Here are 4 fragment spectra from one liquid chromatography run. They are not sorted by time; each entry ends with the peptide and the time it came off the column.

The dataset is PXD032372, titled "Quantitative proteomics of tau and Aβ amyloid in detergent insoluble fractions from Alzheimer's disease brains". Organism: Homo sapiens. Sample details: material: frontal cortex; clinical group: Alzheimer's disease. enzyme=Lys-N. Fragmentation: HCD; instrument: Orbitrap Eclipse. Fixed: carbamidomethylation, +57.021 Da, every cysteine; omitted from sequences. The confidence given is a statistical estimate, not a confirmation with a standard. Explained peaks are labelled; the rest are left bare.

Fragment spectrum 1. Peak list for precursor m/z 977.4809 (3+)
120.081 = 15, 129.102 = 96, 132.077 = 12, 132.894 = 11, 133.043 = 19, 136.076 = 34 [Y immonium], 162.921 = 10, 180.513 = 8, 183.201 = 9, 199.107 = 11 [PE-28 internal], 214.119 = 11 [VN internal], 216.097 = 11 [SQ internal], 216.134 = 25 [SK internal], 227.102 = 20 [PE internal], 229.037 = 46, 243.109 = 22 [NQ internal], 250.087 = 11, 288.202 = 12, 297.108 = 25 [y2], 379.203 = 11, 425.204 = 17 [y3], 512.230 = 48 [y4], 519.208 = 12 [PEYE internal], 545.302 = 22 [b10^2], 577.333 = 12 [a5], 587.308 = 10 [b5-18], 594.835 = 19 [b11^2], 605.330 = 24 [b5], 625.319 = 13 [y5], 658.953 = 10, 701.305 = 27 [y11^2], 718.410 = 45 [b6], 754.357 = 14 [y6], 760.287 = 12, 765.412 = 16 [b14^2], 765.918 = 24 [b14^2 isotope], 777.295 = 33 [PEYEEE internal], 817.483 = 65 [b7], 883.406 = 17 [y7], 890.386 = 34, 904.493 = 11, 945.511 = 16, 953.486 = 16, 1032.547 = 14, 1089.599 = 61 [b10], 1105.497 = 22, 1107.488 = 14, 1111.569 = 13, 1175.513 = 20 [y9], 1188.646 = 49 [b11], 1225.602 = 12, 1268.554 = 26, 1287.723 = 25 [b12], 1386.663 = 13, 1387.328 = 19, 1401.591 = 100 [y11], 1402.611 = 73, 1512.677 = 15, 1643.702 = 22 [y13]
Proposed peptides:
* KYAELLVSQGVVNQPEYEEEISKYD | 99%
RT (min): 85.6

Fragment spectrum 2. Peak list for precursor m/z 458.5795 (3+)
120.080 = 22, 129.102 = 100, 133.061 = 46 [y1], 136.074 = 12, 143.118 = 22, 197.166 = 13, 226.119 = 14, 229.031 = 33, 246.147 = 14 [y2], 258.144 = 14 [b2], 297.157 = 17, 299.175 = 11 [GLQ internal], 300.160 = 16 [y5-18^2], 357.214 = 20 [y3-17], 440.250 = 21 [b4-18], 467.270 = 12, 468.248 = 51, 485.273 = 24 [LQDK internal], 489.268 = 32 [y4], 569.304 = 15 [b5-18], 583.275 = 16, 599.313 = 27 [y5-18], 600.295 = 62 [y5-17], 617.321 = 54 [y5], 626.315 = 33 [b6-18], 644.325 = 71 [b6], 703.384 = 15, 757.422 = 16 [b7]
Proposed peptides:
* KETVEGLQDKLN | 99%
RT (min): 37.9

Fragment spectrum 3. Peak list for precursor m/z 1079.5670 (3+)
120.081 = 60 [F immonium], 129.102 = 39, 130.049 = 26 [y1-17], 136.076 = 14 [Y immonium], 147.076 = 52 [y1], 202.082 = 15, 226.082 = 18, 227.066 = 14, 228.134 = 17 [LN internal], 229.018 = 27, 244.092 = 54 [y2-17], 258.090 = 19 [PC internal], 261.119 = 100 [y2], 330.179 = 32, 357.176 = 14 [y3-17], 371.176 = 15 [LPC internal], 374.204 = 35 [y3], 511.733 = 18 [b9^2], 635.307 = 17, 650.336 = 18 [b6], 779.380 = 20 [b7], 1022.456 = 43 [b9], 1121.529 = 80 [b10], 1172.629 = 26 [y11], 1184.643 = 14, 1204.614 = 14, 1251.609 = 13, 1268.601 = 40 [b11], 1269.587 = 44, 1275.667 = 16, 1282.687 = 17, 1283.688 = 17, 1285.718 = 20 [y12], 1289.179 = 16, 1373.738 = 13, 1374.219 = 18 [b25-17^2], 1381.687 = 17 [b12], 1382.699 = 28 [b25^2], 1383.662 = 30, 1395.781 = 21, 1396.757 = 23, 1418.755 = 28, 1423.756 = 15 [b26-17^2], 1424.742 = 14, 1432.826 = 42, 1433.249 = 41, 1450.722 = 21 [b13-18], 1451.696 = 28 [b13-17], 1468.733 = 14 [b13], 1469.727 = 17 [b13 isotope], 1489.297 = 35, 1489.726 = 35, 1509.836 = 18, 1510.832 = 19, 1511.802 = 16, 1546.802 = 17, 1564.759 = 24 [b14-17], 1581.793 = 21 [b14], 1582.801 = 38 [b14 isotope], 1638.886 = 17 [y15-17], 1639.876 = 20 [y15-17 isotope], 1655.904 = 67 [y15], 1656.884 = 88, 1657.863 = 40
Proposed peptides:
* KGMYGIENEVFLSLPCILNARGLTSVINQ | 99%
RT (min): 107.0

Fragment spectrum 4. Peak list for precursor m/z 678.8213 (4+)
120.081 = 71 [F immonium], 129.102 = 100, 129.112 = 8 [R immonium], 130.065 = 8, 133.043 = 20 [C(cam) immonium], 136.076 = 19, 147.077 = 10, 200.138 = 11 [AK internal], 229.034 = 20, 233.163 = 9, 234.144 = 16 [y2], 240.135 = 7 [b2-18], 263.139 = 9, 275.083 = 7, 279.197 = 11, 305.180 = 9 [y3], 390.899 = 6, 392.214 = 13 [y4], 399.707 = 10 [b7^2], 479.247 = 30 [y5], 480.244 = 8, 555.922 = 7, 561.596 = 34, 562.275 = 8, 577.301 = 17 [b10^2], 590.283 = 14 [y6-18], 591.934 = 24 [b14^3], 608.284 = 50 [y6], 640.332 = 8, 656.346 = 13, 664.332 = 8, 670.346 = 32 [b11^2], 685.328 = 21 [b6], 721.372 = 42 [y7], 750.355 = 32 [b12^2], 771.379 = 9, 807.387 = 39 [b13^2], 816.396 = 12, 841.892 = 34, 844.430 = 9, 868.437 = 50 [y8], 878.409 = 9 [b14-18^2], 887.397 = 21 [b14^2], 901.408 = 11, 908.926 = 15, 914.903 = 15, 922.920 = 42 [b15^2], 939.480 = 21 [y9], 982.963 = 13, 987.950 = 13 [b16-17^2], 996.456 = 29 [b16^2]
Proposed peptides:
* KEQGQNLARQWCNCAFLESSAKS | 99%
RT (min): 59.2